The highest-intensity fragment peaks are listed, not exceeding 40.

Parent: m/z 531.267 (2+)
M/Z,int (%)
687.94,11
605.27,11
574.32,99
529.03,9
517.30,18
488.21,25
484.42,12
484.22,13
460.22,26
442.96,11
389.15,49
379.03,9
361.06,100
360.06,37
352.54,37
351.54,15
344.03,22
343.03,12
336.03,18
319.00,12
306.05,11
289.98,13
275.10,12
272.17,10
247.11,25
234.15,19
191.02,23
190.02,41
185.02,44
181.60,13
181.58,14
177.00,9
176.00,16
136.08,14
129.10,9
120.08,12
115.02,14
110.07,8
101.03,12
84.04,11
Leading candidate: (-17.03)-QYNVGPSVSK (prob. 99%)
Modified residues: cyclisation to pyroglutamate on the N-terminus
Chemical formula: C47H72N12O16
Monoisotopic mass: 1060.5189 Da
Explained intensity: 35%
Backbone bonds with an ion: 5 of 9
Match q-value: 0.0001
Protein: Fibronectin (FN1, P02751)
Protein positions: 1041-1050
Measured neutral mass: 1060.519 Da
Peak assignments: 84.04: a1, 129.10: y1-H2O, 136.08: Y immonium, 234.15: y2, 247.11: a2, 275.10: b2, 389.15: b3, 460.22: a4, 488.21: b4, 517.30: y5, 574.32: y6

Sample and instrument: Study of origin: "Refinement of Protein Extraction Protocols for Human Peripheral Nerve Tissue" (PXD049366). The sample is from Homo sapiens. Sample details: material: sural nerve tissue, fresh frozen; extract: RIPA buffer then 8 M urea, Bullet Blender; dose: 600 µg tissue. Protease used: trypsin. The spectra come from Orbitrap Eclipse, and fragmentation was by HCD.